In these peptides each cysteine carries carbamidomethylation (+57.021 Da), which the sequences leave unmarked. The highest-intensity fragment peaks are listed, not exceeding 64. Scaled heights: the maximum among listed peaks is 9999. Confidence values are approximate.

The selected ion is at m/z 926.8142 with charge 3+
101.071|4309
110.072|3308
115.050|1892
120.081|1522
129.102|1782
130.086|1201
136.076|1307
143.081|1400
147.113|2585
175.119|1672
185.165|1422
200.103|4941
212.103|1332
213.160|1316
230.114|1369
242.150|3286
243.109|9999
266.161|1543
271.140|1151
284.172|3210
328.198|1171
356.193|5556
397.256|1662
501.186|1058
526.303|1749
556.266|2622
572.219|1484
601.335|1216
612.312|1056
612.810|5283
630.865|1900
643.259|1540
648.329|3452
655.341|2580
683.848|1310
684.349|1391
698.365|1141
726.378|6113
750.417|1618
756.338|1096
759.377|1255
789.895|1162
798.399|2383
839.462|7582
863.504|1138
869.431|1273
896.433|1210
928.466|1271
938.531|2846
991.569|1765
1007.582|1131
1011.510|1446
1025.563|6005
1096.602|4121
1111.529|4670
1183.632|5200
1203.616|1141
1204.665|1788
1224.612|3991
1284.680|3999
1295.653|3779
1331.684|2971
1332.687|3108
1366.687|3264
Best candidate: [+43.0058]-AQIQQFHSQIAAQTSASVLAEELHK
Estimated confidence: 0.99
Formula: C120H192N36O40
Calculated monoisotopic mass: 2777.4097 Da
Error: +4.0 ppm
Bonds covered: 22 of 24
Protein match: Kinectin (KTN1, Q86UP2)
Observed mass: 2777.421 Da
Interpreted peaks:
m/z 101.071: imm. Q
m/z 110.072: imm. H
m/z 115.050: b1
m/z 120.081: imm. F
m/z 129.102: y1-H2O
m/z 130.086: y1-NH3
m/z 143.081: int. AA
m/z 147.113: y1
m/z 185.165: int. VL-CO
m/z 200.103: int. AQ
m/z 212.103: int. QT-H2O
m/z 213.160: int. VL
m/z 230.114: int. QT
m/z 242.150: int. QI
m/z 243.109: b2
m/z 266.161: y2-H2O
m/z 271.140: int. AAQ
m/z 284.172: y2
m/z 328.198: a3
m/z 356.193: b3
m/z 397.256: y3
m/z 526.303: y4
m/z 556.266: b9++
m/z 612.312: b5
m/z 612.810: b10++
m/z 648.329: b11++
m/z 655.341: y5
m/z 683.848: b12++
m/z 684.349: b12++ isotope
m/z 698.365: y13-NH3++
m/z 726.378: y6
m/z 759.377: b6
m/z 789.895: b14-NH3++
m/z 798.399: b14++
m/z 839.462: y7
m/z 896.433: b7
m/z 938.531: y8
m/z 1025.563: y9
m/z 1096.602: y10
m/z 1111.529: b9
m/z 1183.632: y11
m/z 1203.616: y22-NH3++
m/z 1224.612: b10
m/z 1284.680: y12
m/z 1295.653: b11
m/z 1332.687: y24++
m/z 1366.687: b12

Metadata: This one is from Homo sapiens. The sample: material: cell line; strain: SNU119. The digestion used trypsin. The fragments were produced by HCD.